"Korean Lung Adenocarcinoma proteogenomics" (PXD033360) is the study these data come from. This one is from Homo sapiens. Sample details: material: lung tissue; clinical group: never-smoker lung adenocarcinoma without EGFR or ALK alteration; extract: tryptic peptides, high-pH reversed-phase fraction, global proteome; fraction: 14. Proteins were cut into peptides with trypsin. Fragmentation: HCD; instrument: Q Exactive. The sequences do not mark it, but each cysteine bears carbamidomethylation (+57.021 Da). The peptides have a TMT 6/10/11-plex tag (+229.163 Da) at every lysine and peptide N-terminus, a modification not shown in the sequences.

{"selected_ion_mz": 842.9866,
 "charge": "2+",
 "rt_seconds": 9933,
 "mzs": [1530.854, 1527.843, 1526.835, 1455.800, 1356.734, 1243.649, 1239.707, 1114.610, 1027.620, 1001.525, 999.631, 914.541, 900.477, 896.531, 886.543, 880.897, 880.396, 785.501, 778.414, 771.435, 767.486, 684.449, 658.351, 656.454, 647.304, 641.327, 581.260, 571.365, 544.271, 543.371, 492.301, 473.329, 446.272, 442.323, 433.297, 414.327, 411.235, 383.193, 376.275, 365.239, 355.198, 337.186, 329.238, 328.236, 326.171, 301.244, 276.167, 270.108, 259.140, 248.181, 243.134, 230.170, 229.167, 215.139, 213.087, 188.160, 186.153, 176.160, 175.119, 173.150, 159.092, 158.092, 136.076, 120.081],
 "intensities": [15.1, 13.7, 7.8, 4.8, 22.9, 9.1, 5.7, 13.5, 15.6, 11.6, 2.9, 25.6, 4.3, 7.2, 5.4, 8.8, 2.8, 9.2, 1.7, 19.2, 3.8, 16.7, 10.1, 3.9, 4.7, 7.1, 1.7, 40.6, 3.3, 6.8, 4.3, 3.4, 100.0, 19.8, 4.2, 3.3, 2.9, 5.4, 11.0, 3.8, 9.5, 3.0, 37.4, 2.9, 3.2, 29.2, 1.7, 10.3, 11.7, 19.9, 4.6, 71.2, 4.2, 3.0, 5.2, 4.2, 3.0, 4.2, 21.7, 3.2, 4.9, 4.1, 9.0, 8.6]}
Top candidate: VLEITELPDGITR - high
Modifications: only the fixed ones
Calculated monoisotopic mass: 1683.9610 Da
Precursor error: -1.4 ppm
Explained intensity: 78%
Taxon: Homo sapiens
Measured neutral mass: 1683.959 Da
Peak identities: 158.092 [y1-NH3], 175.119 [y1], 213.087 [PD internal], 215.139 [IT internal], 230.170 [tag ion], 243.134 [LE internal], 259.140 [y2-NH3], 270.108 [PDG internal], 276.167 [y2], 301.244 [a1], 326.171 [LPD internal], 329.238 [b1], 383.193 [LPDG internal], 414.327 [a2], 442.323 [b2], 446.272 [y4], 543.371 [a3], 544.271 [y5-NH3], 571.365 [b3], 641.327 [y6-NH3], 656.454 [a4], 658.351 [y6], 684.449 [b4], 767.486 [b5-H2O], 771.435 [y7], 785.501 [b5], 886.543 [a6], 896.531 [b6-H2O], 900.477 [y8], 914.541 [b6], 999.631 [a7], 1001.525 [y9], 1027.620 [b7], 1114.610 [y10], 1239.707 [b9], 1243.649 [y11], 1356.734 [y12]